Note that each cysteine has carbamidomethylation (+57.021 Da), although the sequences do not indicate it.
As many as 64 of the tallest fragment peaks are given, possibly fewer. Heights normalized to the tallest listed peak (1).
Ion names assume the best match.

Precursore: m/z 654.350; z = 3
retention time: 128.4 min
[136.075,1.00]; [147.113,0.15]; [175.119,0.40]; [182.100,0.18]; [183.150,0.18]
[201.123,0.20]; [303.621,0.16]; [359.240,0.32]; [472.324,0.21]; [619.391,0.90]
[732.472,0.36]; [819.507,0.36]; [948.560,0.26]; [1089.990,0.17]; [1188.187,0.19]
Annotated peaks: 175.119 [y1] | 359.240 [y3] | 472.324 [y4] | 619.391 [y5] | 732.472 [y6] | 819.507 [y7] | 201.123 [IS internal]
Peptide call: SSPDLANISQESLFLIAR (prob. 90%)
Modifications: none | Monoisotopic mass: 1960.0266 Da | Bonds covered: 6 of 17 | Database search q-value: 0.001 | Species: Nematostella vectensis | Neutral mass: 1960.028 Da | Order not fixed by the main ion series: S1-E11, I16-A17

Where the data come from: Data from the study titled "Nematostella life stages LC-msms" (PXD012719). Sample species: Nematostella vectensis. Peptides were generated by digestion with trypsin. Instrument used: Q Exactive. Fragmentation used: HCD.